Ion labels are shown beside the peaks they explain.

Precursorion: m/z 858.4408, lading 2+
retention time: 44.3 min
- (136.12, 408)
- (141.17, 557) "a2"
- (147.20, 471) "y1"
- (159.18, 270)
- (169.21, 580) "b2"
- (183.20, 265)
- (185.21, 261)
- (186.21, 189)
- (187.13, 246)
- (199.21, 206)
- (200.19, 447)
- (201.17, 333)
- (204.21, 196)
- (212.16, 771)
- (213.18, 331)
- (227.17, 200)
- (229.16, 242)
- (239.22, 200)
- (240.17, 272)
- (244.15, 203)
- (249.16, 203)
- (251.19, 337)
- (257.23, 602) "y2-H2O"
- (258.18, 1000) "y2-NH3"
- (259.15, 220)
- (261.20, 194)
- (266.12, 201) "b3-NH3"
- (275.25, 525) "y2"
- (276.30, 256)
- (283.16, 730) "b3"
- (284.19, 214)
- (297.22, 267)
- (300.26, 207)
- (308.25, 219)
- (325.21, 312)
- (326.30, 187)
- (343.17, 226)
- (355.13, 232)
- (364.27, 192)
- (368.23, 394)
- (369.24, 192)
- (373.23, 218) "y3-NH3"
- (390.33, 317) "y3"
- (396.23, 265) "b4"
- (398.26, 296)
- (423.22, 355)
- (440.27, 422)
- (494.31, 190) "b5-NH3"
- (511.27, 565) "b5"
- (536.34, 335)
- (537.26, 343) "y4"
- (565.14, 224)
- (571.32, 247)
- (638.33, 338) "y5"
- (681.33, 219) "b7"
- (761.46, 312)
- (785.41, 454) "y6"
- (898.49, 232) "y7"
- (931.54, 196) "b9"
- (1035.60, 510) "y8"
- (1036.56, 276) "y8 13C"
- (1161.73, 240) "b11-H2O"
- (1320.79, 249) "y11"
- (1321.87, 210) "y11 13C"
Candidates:
1) APNIDAVHLFTFDQK	0.99
Modifications: none; Chemical formula: C79H118N20O23; Precursor mass error: -0.5 ppm; Explained intensity: 46%; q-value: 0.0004; Neutral mass: 1714.867 Da; Specificity: one end was not made by the enzyme

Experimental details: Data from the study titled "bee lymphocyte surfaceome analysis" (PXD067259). The sample was sourced from Apis mellifera. Sample details: material: hemocytes; extract: cell-surface tryptic shaving peptides. The sample was digested using trypsin. The instrument was Orbitrap Exploris 240, and the fragmentation method was HCD. Expect fragment mass errors of up to 0.5 m/z.